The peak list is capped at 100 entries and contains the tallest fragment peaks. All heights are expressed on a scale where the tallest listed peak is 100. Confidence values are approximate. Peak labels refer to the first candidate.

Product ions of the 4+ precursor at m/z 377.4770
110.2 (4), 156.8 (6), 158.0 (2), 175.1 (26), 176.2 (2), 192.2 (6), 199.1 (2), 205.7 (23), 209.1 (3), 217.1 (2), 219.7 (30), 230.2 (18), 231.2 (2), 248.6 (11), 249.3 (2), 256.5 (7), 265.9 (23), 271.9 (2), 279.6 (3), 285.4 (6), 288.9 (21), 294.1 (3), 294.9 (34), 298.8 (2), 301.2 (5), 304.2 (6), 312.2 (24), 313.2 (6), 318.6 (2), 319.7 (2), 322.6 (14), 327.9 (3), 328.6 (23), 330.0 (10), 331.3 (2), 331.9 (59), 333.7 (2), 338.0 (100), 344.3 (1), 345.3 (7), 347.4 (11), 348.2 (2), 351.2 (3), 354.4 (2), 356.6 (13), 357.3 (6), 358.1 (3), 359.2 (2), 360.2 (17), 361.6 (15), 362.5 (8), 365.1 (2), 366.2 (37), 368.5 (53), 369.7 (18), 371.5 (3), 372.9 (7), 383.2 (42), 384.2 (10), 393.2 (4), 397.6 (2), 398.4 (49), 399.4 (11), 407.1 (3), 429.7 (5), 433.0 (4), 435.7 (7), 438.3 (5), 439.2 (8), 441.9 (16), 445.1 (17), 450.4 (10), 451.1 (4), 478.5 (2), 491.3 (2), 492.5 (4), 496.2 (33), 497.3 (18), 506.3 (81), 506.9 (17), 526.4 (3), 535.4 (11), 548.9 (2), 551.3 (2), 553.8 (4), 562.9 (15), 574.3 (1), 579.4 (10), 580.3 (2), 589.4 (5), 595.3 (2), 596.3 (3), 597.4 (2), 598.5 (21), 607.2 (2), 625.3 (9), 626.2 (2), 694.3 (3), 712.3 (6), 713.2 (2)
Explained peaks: {"y1 +R": 175.1, "y2 +H": 312.2, "y3 +A": 383.2, "y4 +I": 496.2, "y4++": 248.6, "y5 +E": 625.3, "y6 +S": 712.3, "y6++": 356.6, "y7++ +K[TMT6plex]": 535.4, "b1 +[TMT6plex]-A": 301.2, "b2 +H": 438.3, "b2++": 219.7, "b3++ +K[TMT6plex]": 398.4, "b4++ +S": 441.9, "b4+++": 294.9, "b5++ +E": 506.3, "b5+++": 338.0, "b6++ +I": 562.9, "b7++ +A": 598.5, "b8+++ +H": 445.1, "imm H": 110.2, "y3 M+1": 384.2, "y5 M+1": 626.2, "y6 M+1": 713.2}
Matches: {"[TMT6plex]-AHK[TMT6plex]SEIAHR": "99%"}
Mods: a TMT 6/10/11-plex tag on the N-terminus and a TMT 6/10/11-plex tag on K3 | Elemental formula: C60[13C]8H113N19[15N]2O17 | Explained intensity: 49% | Bond coverage: 8 of 8 | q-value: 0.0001 | Protein: Albumin (Alb, P02770) | Protein positions: 26-34 | Organism: Rattus norvegicus | Measured neutral mass: 1505.879 Da | Cleavage: one end was not made by the enzyme | Order not fixed by the main ion series: none

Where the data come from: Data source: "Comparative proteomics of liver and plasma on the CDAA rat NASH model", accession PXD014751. The material is from Rattus norvegicus. Recorded for this sample: strain: Han Wistar (RjHan:WI); time: 12 weeks on diet; diet: CDAA and CSAA animals mixed in one TMT plex. The digesting enzyme was trypsin. Note that the data were acquired on Orbitrap Fusion Lumos with CID fragmentation. MS2 resolution: low (0.5 m/z tolerance).